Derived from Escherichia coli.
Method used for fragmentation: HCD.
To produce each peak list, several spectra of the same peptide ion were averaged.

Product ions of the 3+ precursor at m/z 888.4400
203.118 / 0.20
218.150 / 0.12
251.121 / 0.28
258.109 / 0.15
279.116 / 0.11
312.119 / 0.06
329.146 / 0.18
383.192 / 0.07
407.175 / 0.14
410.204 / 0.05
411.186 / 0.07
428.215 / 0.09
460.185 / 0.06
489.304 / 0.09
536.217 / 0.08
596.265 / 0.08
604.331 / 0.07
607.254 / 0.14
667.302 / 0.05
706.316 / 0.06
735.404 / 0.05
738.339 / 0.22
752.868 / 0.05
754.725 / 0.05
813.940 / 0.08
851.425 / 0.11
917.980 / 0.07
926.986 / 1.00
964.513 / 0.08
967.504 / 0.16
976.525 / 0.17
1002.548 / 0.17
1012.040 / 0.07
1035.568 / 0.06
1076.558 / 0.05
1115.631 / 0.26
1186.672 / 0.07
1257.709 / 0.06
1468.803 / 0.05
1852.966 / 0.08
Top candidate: FMQEAVPEGTGAM[Carbamidomethyl]AAIIGLDDASIAK
Confidence: favoured, 80%
Competing matches: FMQEAVPE[Carbamidomethyl]GTGAMAAIIGLDDASIAK [outside chance, 10%]
The doubt is over which residue is modified.
Protein: Malonyl CoA-acyl carrier protein transacylase (fabD, P0AAI9) | Residues: 120-145 | Taxon: Escherichia coli
Peak labels, assuming the first:
203.118 / 0.20 ?
218.150 / 0.12 y2
251.121 / 0.28 a2
258.109 / 0.15 ?
279.116 / 0.11 b2
312.119 / 0.06 ?
329.146 / 0.18 int. QEA
383.192 / 0.07 int. VPEG
407.175 / 0.14 b3
410.204 / 0.05 ?
411.186 / 0.07 ?
428.215 / 0.09 int. QEAV
460.185 / 0.06 int. MQEA
489.304 / 0.09 y5
536.217 / 0.08 b4
596.265 / 0.08 ?
604.331 / 0.07 y6
607.254 / 0.14 b5
667.302 / 0.05 ?
706.316 / 0.06 ?
735.404 / 0.05 ?
738.339 / 0.22 ?
752.868 / 0.05 ?
754.725 / 0.05 ?
813.940 / 0.08 ?
851.425 / 0.11 ?
917.980 / 0.07 ?
926.986 / 1.00 ?
964.513 / 0.08 ?
967.504 / 0.16 ?
976.525 / 0.17 ?
1002.548 / 0.17 y10
1012.040 / 0.07 ?
1035.568 / 0.06 ?
1076.558 / 0.05 ?
1115.631 / 0.26 y11
1186.672 / 0.07 y12
1257.709 / 0.06 y13
1468.803 / 0.05 ?
1852.966 / 0.08 ?